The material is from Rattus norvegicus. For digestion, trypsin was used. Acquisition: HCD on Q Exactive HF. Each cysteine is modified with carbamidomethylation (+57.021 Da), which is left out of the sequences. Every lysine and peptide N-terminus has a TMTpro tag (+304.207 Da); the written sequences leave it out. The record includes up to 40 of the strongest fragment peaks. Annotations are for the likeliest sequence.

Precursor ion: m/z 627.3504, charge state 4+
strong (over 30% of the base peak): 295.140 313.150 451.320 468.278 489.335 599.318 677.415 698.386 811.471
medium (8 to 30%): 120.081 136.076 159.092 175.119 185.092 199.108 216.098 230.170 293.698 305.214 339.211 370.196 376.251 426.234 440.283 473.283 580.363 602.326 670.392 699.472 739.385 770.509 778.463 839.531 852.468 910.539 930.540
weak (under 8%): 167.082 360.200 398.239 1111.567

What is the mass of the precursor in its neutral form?
Take the m/z, subtract 1.00728, multiply what remains by 4, and you get 2505.372 Da.

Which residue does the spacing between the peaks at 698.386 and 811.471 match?
The gap equals 113.085 and corresponds to leucine or isoleucine (L/I), which has a residue mass of 113.084.

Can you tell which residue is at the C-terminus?
Lysine, K.

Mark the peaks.
* 451.320 = y1 +K
* 580.363 = y2 +E
* 677.415 = y3 +P
* 339.211 = y3^2
* 778.463 = y4 +T
* 468.278 = b1 +Y
* 599.318 = b2 +M
* 698.386 = b3 +V
* 811.471 = b4 +L
* 910.539 = b5 +V
* 440.283 = a1
* 670.392 = a3
* 167.082 = int. PS-H2O
* 185.092 = int. PS
* 199.108 = int. TP
* 216.098 = int. SQ
* 295.140 = int. PSQ-H2O
* 313.150 = int. PSQ
* 426.234 = int. PSQL
* 136.076 = imm. Y
* 305.214 = intact tag

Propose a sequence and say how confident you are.
YMVLVPSQLYTETPEK
Conf.: very high, 99%
Lower-ranked matches: -
Probably co-isolated: ALPLACVLHELGAGR (3+), giving y1 175.119, y4 360.200, y5 473.283, b2 489.335, y6 602.326, b4 699.472, y7 739.385, b5 770.509, y8 852.468, b6 930.540, y10 1111.567